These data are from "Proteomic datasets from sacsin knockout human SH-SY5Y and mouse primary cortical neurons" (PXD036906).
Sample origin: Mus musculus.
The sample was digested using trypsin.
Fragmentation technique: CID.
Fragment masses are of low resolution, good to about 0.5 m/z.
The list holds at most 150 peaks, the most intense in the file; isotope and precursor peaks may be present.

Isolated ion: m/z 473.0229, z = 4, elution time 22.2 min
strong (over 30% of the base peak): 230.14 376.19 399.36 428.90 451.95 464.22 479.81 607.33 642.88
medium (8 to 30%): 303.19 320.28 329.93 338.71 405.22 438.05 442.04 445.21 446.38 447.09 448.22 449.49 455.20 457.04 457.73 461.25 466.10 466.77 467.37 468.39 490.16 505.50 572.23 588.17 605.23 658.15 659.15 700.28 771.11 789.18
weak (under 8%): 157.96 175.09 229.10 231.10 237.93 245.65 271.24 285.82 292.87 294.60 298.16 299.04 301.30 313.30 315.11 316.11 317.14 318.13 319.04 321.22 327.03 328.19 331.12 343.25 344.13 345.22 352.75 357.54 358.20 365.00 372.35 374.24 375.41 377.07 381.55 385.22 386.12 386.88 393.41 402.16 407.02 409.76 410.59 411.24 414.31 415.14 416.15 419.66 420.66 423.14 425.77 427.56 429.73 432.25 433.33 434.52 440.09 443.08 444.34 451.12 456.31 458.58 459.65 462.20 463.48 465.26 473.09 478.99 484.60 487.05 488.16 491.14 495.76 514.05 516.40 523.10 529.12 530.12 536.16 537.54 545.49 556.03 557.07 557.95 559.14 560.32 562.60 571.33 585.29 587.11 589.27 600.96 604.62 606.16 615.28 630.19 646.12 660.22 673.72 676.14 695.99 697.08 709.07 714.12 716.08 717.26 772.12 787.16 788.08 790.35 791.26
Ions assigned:
y1 +K[TMT6plex]	376.19
y2 +N	490.16
y3 +D	605.23
y3(2+)	303.19
y4(2+) +A	338.71
y7(2+) +PSA	466.10
b2 +[TMT6plex]-GE	416.15
b5(2+) +ANK[TMT6plex]	479.81
b7(2+) +PS	572.23
b8(2+) +A	607.33
b9(2+) +A	642.88
b10(2+) +D	700.28
y3-17	588.17
y1+i	377.07
y2+i	491.14
y3-17+i	589.27
y3+i	606.16
Peptide matches:
  [TMT6plex]-GEANK[TMT6plex]PSAADNK[TMT6plex] [confident, 99%]
Modifications: a TMT 6/10/11-plex tag on the N-terminus, a TMT 6/10/11-plex tag on K5 and a TMT 6/10/11-plex tag on K12; Theoretical neutral mass: 1888.0623 Da; Matched intensity: 26%; Cleavages seen: 7 of 11; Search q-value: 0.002; Source protein: Microtubule-associated protein 6 (Map6, Q7TSJ2); Residues: 471-482; Species: Mus musculus; Observed mass: 1888.062 Da; Order not shown by the fragments: G1-E2, A3-K5, P6-S7